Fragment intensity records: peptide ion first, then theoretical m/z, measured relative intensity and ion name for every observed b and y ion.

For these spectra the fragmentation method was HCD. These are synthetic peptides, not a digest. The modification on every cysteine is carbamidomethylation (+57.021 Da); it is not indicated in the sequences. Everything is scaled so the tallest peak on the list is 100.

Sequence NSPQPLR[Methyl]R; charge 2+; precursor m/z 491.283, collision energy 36
m=175.119 h=47 "y1"
m=202.082 h=18 "b2"
m=278.190 h=12 "y4++"
m=299.135 h=12 "b3"
m=342.219 h=2 "y5++"
m=390.746 h=100 "y6++"
m=434.262 h=27 "y7++"
m=555.373 h=28 "y4"
m=683.431 h=3 "y5"
m=780.484 h=18 "y6"
m=807.447 h=7 "b7"

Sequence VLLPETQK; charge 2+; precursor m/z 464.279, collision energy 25
m=213.160 h=70 "b2"
m=301.661 h=10 "y5++"
m=326.244 h=10 "b3"
m=358.203 h=21 "y6++"
m=376.219 h=4 "y3"
m=505.262 h=2 "y4"
m=602.314 h=100 "y5"
m=715.398 h=67 "y6"
m=828.483 h=10 "y7"

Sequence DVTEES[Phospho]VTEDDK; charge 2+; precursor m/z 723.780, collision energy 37
m=147.113 h=47 "y1"
m=215.103 h=58 "b2"
m=262.140 h=78 "y2"
m=316.150 h=28 "b3"
m=377.167 h=44 "y3"
m=506.209 h=36 "y4"
m=607.257 h=100 "y5"
m=706.325 h=22 "y6"

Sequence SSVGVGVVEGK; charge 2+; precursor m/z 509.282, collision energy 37
m=147.113 h=9 "y1"
m=175.071 h=43 "b2"
m=204.134 h=60 "y2"
m=274.140 h=7 "b3"
m=331.161 h=24 "b4"
m=333.177 h=58 "y3"
m=344.205 h=1 "y7++"
m=430.230 h=2 "b5"
m=432.245 h=65 "y4"
m=531.314 h=12 "y5"
m=588.335 h=96 "y6"
m=687.404 h=23 "y7"
m=744.425 h=100 "y8"
m=843.493 h=15 "y9"
m=930.525 h=1 "y10"

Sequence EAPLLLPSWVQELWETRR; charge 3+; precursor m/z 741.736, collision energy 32
m=175.119 h=4 "y1"
m=201.087 h=3 "b2"
m=298.140 h=2 "b3"
m=411.224 h=2 "b4"
m=432.268 h=2 "y3"
m=524.308 h=2 "b5"
m=701.865 h=2 "y10++"
m=745.381 h=3 "y11++"
m=793.907 h=100 "y12++"
m=850.449 h=39 "y13++"
m=860.474 h=2 "y6"
m=906.991 h=40 "y14++"
m=963.533 h=13 "y15++"
m=1012.060 h=11 "y16++"

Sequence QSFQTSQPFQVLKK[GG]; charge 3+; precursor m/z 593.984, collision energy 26
m=216.098 h=28 "b2"
m=261.156 h=41 "y1"
m=363.166 h=19 "b3"
m=365.235 h=5 "y5++"
m=389.251 h=48 "y2"
m=487.295 h=100 "y7++"
m=491.225 h=19 "b4"
m=502.335 h=72 "y3"
m=592.273 h=21 "b5"
m=594.840 h=47 "y9++"
m=601.403 h=74 "y4"
m=679.305 h=18 "b6"
m=709.394 h=4 "y11++"
m=729.462 h=80 "y5"
m=807.363 h=52 "b7"
m=876.530 h=22 "y6"
m=973.583 h=72 "y7"

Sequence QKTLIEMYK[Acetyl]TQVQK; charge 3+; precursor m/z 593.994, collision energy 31
m=147.113 h=31 "y1"
m=257.161 h=16 "b2"
m=275.171 h=22 "y2"
m=358.208 h=3 "b3"
m=374.240 h=26 "y3"
m=387.229 h=5 "y6++"
m=468.761 h=20 "y7++"
m=471.293 h=5 "b4"
m=502.298 h=14 "y4"
m=534.281 h=4 "y8++"
m=603.346 h=100 "y5"
m=713.419 h=16 "b6"
m=773.452 h=73 "y6"
m=826.458 h=17 "y13++"
m=844.460 h=15 "b7"
m=936.515 h=59 "y7"
m=1007.523 h=17 "b8"
m=1067.555 h=17 "y8"
m=1196.598 h=5 "y9"

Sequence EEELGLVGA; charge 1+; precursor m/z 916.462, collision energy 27
m=147.076 h=1 "y2"
m=246.145 h=12 "y3"
m=259.092 h=18 "b2"
m=359.229 h=5 "y4"
m=388.135 h=31 "b3"
m=416.250 h=5 "y5"
m=501.219 h=13 "b4"
m=529.334 h=9 "y6"
m=558.241 h=59 "b5"
m=658.377 h=2 "y7"
m=671.325 h=100 "b6"
m=770.393 h=49 "b7"
m=827.415 h=8 "b8"

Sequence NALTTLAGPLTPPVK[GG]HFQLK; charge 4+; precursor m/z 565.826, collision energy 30
m=147.113 h=3 "y1"
m=186.087 h=10 "b2"
m=260.197 h=3 "y2"
m=268.166 h=4 "y4++"
m=299.171 h=11 "b3"
m=400.219 h=3 "b4"
m=403.236 h=3 "y9+++"
m=506.965 h=20 "y12+++"
m=507.298 h=16 "y7++"
m=525.972 h=3 "y13+++"
m=535.324 h=3 "y4"
m=555.825 h=9 "y8++"
m=604.351 h=100 "y9++"
m=614.351 h=5 "b6"
m=654.875 h=35 "y10++"
m=672.383 h=4 "y5"
m=685.388 h=1 "b7"
m=711.417 h=5 "y11++"
m=742.409 h=3 "b8"
m=759.943 h=15 "y12++"
m=788.454 h=17 "y13++"
m=823.972 h=9 "y14++"
m=880.515 h=4 "y15++"
m=914.521 h=2 "y6"
m=931.038 h=1 "y16++"
m=1110.642 h=7 "y8"
m=1207.695 h=15 "y9"
m=1308.742 h=2 "y10"

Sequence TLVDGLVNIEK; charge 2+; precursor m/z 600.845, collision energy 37
m=147.113 h=7 "y1"
m=215.139 h=100 "b2"
m=276.155 h=13 "y2"
m=314.207 h=3 "b3"
m=358.221 h=1 "y6++"
m=389.239 h=14 "y3"
m=429.234 h=1 "b4"
m=486.256 h=8 "b5"
m=503.282 h=38 "y4"
m=602.351 h=20 "y5"
m=715.435 h=3 "y6"
m=772.456 h=27 "y7"
m=887.483 h=38 "y8"
m=986.552 h=31 "y9"